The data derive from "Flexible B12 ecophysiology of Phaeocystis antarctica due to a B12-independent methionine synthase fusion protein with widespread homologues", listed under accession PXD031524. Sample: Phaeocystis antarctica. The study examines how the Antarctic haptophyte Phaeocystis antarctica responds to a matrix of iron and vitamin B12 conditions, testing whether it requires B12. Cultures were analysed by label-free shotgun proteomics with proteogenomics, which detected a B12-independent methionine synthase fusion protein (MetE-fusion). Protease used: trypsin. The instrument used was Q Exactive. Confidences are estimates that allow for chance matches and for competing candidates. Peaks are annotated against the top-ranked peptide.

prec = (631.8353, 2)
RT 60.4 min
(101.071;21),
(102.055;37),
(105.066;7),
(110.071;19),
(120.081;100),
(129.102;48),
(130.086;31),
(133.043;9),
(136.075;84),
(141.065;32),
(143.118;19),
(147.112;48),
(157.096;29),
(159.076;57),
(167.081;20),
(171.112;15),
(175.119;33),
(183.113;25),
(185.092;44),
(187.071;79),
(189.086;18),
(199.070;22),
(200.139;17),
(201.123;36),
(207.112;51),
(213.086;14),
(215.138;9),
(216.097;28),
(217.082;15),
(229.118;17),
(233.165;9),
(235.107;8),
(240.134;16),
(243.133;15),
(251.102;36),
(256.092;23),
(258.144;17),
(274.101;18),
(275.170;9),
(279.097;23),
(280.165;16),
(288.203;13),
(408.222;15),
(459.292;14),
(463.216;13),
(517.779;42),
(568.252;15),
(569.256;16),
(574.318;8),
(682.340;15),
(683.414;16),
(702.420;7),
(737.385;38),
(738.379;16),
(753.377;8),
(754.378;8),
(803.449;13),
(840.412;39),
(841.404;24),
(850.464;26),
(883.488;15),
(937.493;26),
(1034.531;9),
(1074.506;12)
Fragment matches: 147.11 is y1, 275.17 is y2, 459.29 is y4, 574.32 is y5, 737.39 is y6, 850.46 is y7, 937.49 is y8, 517.78 is y9²⁺, 229.12 is b2, 129.10 is y1-H2O, 130.09 is y1-NH3, 258.14 is y2-NH3, 201.12 is a2, 463.22 is internal IYDA, 101.07 is imm Q, 136.08 is imm Y
Putative peptide: LDPSIYDAIQK, confident
Formula: C57H91N13O19
Calculated monoisotopic mass: 1261.6554 Da
Precursor mass error: +0.5 ppm
Explained intensity: 30%
Cleavages seen: 8 of 10
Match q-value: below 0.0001
Protein: Vesicle-fusing ATPase (PANT1444_LOCUS12954, A0A7S0EUH4)
Organism: Phaeocystis antarctica
Neutral mass: 1261.656 Da